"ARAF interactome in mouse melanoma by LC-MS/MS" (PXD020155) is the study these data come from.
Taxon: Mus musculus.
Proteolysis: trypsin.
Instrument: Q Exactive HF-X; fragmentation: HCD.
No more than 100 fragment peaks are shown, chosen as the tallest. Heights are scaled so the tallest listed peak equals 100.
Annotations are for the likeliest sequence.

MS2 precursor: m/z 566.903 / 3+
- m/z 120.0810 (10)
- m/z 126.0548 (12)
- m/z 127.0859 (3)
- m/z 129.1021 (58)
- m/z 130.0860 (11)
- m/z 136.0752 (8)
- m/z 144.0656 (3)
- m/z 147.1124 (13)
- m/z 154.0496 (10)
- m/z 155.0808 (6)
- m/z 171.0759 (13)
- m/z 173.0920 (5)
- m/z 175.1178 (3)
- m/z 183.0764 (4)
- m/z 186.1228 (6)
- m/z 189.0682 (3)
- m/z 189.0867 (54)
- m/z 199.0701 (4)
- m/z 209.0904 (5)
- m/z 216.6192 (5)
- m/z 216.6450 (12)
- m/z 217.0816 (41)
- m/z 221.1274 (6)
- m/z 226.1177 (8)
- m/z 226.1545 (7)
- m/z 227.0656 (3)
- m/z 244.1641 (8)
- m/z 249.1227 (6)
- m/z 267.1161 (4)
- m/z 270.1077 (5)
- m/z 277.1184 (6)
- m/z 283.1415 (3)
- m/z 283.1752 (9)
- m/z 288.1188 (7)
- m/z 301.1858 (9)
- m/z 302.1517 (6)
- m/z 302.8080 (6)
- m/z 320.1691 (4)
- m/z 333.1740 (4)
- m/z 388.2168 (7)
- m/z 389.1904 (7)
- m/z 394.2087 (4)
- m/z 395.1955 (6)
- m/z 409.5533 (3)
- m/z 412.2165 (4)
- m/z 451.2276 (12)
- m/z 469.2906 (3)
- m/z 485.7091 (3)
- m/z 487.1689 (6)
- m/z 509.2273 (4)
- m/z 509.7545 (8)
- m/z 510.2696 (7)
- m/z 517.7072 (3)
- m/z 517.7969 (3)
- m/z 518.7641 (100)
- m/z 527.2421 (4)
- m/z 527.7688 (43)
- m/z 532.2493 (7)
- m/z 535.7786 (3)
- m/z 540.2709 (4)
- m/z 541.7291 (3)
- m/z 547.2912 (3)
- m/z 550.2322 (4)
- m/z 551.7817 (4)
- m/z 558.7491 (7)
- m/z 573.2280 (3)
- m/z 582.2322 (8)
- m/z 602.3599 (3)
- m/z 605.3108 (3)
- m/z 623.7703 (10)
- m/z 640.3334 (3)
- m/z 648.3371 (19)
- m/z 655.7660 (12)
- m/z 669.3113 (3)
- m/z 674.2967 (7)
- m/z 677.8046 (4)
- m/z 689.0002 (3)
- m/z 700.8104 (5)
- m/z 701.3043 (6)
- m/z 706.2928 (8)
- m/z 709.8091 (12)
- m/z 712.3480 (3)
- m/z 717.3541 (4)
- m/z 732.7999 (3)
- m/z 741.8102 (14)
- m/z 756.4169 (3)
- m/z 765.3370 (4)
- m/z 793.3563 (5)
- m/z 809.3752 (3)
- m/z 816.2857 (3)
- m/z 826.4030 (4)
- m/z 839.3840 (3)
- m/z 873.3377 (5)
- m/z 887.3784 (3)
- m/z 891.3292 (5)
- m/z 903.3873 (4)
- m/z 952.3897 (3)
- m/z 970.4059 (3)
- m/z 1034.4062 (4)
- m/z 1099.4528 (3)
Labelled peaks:
147.11  y1 +K
395.20  y3 +TM[Oxidation]
532.25  y4 +H
669.31  y5 +H
887.38  y7 +SM
1034.41  y8 +M[Oxidation]
517.71  y8^2
582.23  y9^2 +E
655.77  y10^2 +F
706.29  y11^2 +T
741.81  y12^2 +A
217.08  b2 +SE
288.12  b3 +A
129.10  y1-H2O
130.09  y1-NH3
277.12  y2-NH3
605.31  y5-CH4SO
550.23  y9-CH4SO^2
573.23  y9-H2O^2
623.77  y10-CH4SO^2
674.30  y11-CH4SO^2
709.81  y12-CH4SO^2
732.80  y12-H2O^2
199.07  b2-H2O
270.11  b3-H2O
189.09  a2
120.08  imm(F)
Leading candidate: SEATFEM[Oxidation]SMHHTM[Oxidation]K, probability 0.60; or SEATFEMSM[Oxidation]HHTM[Oxidation]K, probability 0.35
The site of the modification is ambiguous.
Organism: Mus musculus